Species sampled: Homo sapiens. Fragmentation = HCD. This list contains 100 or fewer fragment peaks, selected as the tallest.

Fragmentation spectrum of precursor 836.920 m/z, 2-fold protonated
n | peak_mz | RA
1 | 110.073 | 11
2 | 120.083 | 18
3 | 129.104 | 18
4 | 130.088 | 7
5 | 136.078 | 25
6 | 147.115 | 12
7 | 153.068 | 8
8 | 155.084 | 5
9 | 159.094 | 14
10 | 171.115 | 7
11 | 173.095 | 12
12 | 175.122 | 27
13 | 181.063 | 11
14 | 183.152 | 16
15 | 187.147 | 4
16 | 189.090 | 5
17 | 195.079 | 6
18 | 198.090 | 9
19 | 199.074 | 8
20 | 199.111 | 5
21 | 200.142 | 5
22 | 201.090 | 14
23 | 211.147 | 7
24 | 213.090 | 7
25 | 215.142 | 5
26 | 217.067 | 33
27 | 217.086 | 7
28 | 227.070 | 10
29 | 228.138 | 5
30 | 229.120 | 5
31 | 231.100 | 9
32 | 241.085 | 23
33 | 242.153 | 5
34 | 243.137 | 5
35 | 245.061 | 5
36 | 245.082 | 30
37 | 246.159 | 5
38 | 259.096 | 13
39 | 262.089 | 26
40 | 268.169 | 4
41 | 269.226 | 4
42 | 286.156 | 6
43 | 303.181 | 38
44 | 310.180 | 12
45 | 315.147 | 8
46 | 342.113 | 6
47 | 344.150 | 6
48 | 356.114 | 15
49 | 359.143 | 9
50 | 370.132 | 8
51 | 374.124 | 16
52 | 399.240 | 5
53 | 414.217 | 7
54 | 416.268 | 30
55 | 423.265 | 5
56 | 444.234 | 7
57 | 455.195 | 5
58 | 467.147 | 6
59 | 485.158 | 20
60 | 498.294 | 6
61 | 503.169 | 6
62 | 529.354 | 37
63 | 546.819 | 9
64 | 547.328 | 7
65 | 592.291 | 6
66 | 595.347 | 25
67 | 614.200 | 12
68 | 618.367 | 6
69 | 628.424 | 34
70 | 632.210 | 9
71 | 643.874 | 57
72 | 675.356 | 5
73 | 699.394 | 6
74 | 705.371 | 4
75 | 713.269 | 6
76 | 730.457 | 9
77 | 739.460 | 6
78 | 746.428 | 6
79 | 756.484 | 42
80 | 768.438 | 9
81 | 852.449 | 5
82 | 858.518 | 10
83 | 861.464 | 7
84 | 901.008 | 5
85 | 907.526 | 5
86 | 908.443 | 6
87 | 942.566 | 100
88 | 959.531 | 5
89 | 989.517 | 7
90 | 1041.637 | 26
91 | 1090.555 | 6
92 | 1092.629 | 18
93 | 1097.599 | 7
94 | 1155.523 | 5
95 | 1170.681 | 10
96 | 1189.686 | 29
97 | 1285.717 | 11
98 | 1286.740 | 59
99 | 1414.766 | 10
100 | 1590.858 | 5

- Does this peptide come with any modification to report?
  No, nothing to report.

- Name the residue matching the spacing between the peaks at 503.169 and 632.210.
  The match is glutamate (E): gap 129.041, residue mass 129.043.

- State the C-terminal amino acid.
  R = arginine.

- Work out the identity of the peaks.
  y1 +R 175.122; y2 +A 246.159; y3 +G 303.181; y4 +I 416.268; y5 +I 529.354; y6 +V 628.424; y7 +Q 756.484; y8 +W 942.566; y9 +V 1041.637; y10 +E 1170.681; y11 +D 1285.717; b2 +EE 259.096; b4 +ED 503.169; b5 +E 632.210; y3-NH3 286.156; y4-NH3 399.240; y7-NH3 739.460; b2-H2O 241.085; b3-H2O 370.132; b4-H2O 485.158; b5-H2O 614.200; b6-H2O 713.269; a2 231.100; internal-IGA 242.153; internal-DEV 344.150; internal-EED-H2O 356.114; internal-EED 374.124; internal-VWQ 414.217; imm. W 159.094

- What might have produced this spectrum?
  * EEEDEVWQVIIGAR | confident

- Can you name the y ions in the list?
  y1, y2, y3, y4, y5, y6, y7, y8, y9, y10 and y11.

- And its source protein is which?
  Diablo IAP-binding mitochondrial protein (DIABLO, Q9NR28), residues 127 to 140.

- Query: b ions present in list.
  b2, b4 and b5.

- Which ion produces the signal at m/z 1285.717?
  The identity of the m/z 1285.717 peak is y11: the last 11 residues (DEVWQVIIGAR), charge 1+.